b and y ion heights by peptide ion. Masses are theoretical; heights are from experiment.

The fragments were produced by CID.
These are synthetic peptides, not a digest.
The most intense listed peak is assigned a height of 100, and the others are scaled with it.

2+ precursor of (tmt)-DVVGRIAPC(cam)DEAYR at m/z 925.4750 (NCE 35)
338.182 2 y2
345.197 7 b1
409.219 7 y3
444.266 3 b2
470.793 1 b7(2+)
538.262 47 y4
543.334 2 b3
600.355 1 b4
653.289 1 y5
654.312 1 y11(2+)
656.848 8 b10(2+)
703.846 1 y12(2+)
721.369 5 b11(2+)
753.380 100 y13(2+)
756.457 8 b5
813.320 3 y6
838.419 15 b13(2+)
869.541 6 b6
910.372 7 y7
940.578 5 b7
981.409 6 y8
1094.494 7 y9
1307.616 1 y11
1312.688 57 b10
1441.731 9 b11
1505.753 1 y13
1512.768 1 b12
1675.831 9 b13

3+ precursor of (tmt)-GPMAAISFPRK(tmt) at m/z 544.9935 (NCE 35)
188.642 6 y1(2+)
287.192 20 b1
315.218 9 y3(2+)
376.276 42 y1
384.244 2 b2
388.753 9 y4(2+)
432.269 11 y5(2+)
488.811 6 y6(2+)
515.285 25 b3
524.329 12 y7(2+)
532.377 3 y2
559.848 8 y8(2+)
586.322 55 b4
625.368 6 y9(2+)
629.430 41 y3
657.359 100 b5
673.894 67 y10(2+)
770.443 25 b6
776.498 8 y4
857.475 33 b7
863.530 22 y5
976.614 12 y6
1004.544 6 b8
1047.651 9 y7
1101.596 2 b9
1118.688 8 y8
1249.729 2 y9

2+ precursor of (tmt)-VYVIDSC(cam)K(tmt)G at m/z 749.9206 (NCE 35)
329.239 35 b1
433.297 8 y2
454.739 2 y6(2+)
492.302 38 b2
504.273 2 y7(2+)
585.805 6 y8(2+)
591.370 38 b3
593.328 10 y3
680.360 100 y4
704.454 25 b4
712.405 54 b8(2+)
795.387 31 y5
819.481 77 b5
906.513 5 b6
908.471 40 y6
1007.539 25 y7
1066.544 2 b7
1170.603 50 y8

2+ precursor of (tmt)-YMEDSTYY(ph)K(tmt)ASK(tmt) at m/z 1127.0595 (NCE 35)
376.276 4 y1
393.234 9 b1
463.308 6 y2
524.274 8 b2
534.345 5 y3
653.317 16 b3
743.391 10 y8(2+)
768.344 100 b4
800.905 2 y9(2+)
855.376 6 b5
860.391 2 b9(2+)
891.603 10 y4
895.909 3 b10(2+)
930.946 8 y11(2+)
939.425 3 b11(2+)
956.423 6 b6
1134.632 3 y5
1297.696 5 y6
1362.516 4 b8
1398.743 4 y7
1485.776 53 y8
1600.802 7 y9
1719.774 3 b9
1729.845 1 y10
1790.811 4 b10
1860.885 5 y11
1877.843 1 b11

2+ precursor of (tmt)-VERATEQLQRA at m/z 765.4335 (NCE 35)
329.239 6 b1
423.227 2 y7(2+)
458.281 15 b2
458.746 6 y8(2+)
487.299 4 y4
522.288 4 b7(2+)
536.797 17 y9(2+)
601.318 6 y10(2+)
614.382 15 b3
615.357 46 y5
642.859 23 b9(2+)
685.419 8 b4
720.910 100 b10(2+)
744.400 38 y6
786.467 4 b5
845.448 6 y7
915.510 40 b6
916.485 38 y8
1043.568 4 b7
1072.586 6 y9
1156.652 4 b8
1284.711 8 b9

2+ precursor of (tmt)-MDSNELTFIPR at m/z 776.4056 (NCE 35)
272.172 14 y2
361.211 15 b1
385.256 6 y3
476.238 85 b2
532.324 10 y4
563.270 7 b3
633.372 11 y5
677.313 13 b4
746.456 49 y6
806.355 43 b5
875.499 7 y7
919.439 15 b6
989.541 9 y8
1020.487 19 b7
1076.573 100 y9
1167.555 30 b8
1191.600 30 y10
1280.639 39 b9
1377.692 6 b10

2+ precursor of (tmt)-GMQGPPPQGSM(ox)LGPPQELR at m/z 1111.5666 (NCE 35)
546.291 2 b3
603.312 3 b4
739.410 3 y6
796.431 2 y7
797.418 1 b6
909.515 1 y8
1022.529 1 b8
1079.551 100 b9
1483.724 1 b13
1619.821 1 y15

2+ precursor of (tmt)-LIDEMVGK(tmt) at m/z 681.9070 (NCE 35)
343.254 32 b1
376.276 12 y1
433.297 35 y2
456.338 21 b2
532.366 20 y3
571.365 100 b3
663.406 24 y4
700.408 19 b4
792.449 80 y5
831.448 19 b5
907.476 34 y6
930.517 23 b6
987.538 7 b7
1020.560 34 y7

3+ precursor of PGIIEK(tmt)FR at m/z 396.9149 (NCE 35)
155.081 11 b2
175.119 2 y1
268.166 6 b3
340.226 9 y3(2+)
381.250 2 b4
404.748 11 y4(2+)
434.279 2 b6(2+)
461.290 39 y5(2+)
507.813 1 b7(2+)
517.832 58 y6(2+)
546.342 100 y7(2+)

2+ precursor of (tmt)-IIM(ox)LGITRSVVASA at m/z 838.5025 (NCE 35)
343.254 19 b1
456.338 16 b2
537.319 4 y11(2+)
572.360 5 b8(2+)
603.374 11 b3
610.837 3 y12(2+)
615.876 14 b9(2+)
665.410 27 b10(2+)
667.379 3 y13(2+)
689.394 7 y7
714.944 47 b11(2+)
716.458 12 b4
750.463 75 b12(2+)
773.479 15 b5
790.442 22 y8
793.979 100 b13(2+)
886.563 16 b6
903.526 7 y9
960.547 23 y10
987.611 9 b7
1073.631 12 y11
1143.712 3 b8
1220.667 9 y12
1230.744 1 b9
1329.812 6 b10
1333.751 16 y13
1428.881 4 b11

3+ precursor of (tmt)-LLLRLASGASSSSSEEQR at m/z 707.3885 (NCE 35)
303.178 28 y2
343.254 9 b1
363.265 6 b4(2+)
411.683 7 y7(2+)
419.807 1 b5(2+)
432.220 9 y3
455.199 3 y8(2+)
456.338 12 b2
498.715 3 y9(2+)
527.353 6 b8(2+)
561.263 7 y4
562.744 6 y11(2+)
569.422 7 b3
606.260 7 y12(2+)
641.779 4 y13(2+)
648.295 9 y5
649.903 9 b11(2+)
693.419 23 b12(2+)
725.523 3 b4
735.327 10 y6
736.935 11 b13(2+)
776.372 2 y15(2+)
780.451 13 b14(2+)
822.359 17 y7
832.914 6 y16(2+)
838.608 2 b5
844.973 50 b15(2+)
889.456 18 y17(2+)
909.391 100 y8
973.523 28 b17(2+)
996.423 14 y9
1053.698 2 b8
1067.460 5 y10
1124.481 9 y11
1211.513 7 y12
1282.551 2 y13
1395.635 2 y14